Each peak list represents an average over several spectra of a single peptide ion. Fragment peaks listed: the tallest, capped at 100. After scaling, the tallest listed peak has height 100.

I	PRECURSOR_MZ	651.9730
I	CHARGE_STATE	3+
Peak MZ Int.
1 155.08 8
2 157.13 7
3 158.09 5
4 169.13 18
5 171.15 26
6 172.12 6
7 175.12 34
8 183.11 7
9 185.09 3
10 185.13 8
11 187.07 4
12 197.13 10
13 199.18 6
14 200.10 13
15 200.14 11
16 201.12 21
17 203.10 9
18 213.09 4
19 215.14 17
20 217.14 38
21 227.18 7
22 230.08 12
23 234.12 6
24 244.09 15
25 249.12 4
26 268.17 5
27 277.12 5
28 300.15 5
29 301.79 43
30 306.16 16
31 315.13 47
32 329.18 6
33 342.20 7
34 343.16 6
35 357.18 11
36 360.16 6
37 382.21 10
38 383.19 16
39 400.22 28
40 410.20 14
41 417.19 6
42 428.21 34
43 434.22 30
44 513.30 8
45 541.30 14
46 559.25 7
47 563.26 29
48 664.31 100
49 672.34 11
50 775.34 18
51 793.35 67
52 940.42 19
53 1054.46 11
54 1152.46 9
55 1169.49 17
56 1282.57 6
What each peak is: 158.09 = y1-NH3; 175.12 = y1; 187.07 = int. AD; 199.18 = int. II-CO; 200.10 = b3; 227.18 = int. II; 230.08 = int. DN; 244.09 = int. GAD; 249.12 = int. FE-CO; 277.12 = int. FE; 300.15 = int. ADI; 306.16 = y2; 315.13 = b4; 342.20 = int. DII; 343.16 = int. LDN; 357.18 = int. GADI; 360.16 = int. MLD; 400.22 = a5; 410.20 = b5-H2O; 417.19 = y3-NH3; 428.21 = b5; 434.22 = y3; 513.30 = a6; 541.30 = b6; 563.26 = y4; 664.31 = y5; 672.34 = b7; 775.34 = y6-H2O; 793.35 = y6; 940.42 = y7; 1054.46 = y8; 1152.46 = y9-NH3; 1169.49 = y9; 1282.57 = y10
Candidates:
  AGADIIMLDNFETEQMR [99%]
PTMs: none; Chemical formula: C82H132N22O29S2; Monoisotopic mass: 1952.8972 Da; Intensity explained: 68%; Taxon: Escherichia coli; Order not shown by the fragments: A1-A3

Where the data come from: Derived from Escherichia coli. Dissociation method: HCD.